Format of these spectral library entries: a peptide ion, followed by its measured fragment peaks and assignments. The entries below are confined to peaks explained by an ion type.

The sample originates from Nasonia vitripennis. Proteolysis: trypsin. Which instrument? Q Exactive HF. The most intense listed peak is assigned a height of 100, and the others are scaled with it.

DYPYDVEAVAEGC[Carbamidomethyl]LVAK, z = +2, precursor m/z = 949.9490
136.075: 93 imm Y
147.113: 34 y1
185.165: 8 int(LV-CO)
201.123: 8 y2-NH3
213.160: 16 int(LV)
218.149: 29 y2
233.129: 36 int(YP-CO)
242.150: 9 int(AVA)
251.102: 32 a2
261.122: 24 int(YP)
279.097: 23 b2
376.149: 100 b3
475.217: 23 int(PYDV)
604.258: 19 int(PYDVE)
647.351: 26 y6
675.297: 32 int(PYDVEA)
776.391: 26 y7
810.895: 18 y15++
847.437: 63 y8
941.431: 17 p-NH3++
946.503: 37 y9
1017.537: 45 y10
1146.580: 68 y11
1245.636: 20 y12
1360.677: 28 y13
1523.755: 9 y14
P(correct): 99%

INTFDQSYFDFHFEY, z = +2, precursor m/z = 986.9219
136.076: 36 imm Y
211.109: 19 b2-NH3
228.134: 100 b2
311.170: 43 b3-H2O
329.182: 54 b3
346.136: 14 int(TFD-H2O)
364.150: 17 int(TFD)
400.161: 15 int(DFH)
478.192: 14 int(NTFD)
547.228: 18 int(FDFH)
595.248: 57 y4
742.314: 36 y5
857.344: 35 y6
1004.407: 36 y7
1167.475: 25 y8
1254.512: 32 y9
1365.538: 27 y10-NH3
1497.594: 36 y11
1644.655: 18 y12
1745.711: 15 y13
P(correct): 99%

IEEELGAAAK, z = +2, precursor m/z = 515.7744
84.081: 3 imm K-NH3
86.097: 100 imm L/I
102.055: 5 imm E
115.087: 1 int(AA-CO)
129.102: 4 y1-H2O
143.081: 1 int(AA)
147.113: 5 y1
215.139: 53 a2
218.149: 5 y2
241.081: 3 int(EE-H2O)
243.133: 32 b2
259.092: 5 int(EE)
271.141: 1 int(GAAA)
289.186: 10 y3
360.223: 3 y4
372.176: 4 b3
417.244: 18 y5
530.328: 11 y6
641.360: 1 y7-H2O
659.370: 10 y7
770.406: 6 y8-H2O
788.413: 37 y8
899.445: 4 y9-H2O
900.428: 1 y9-NH3
917.455: 15 y9
P(correct): 99%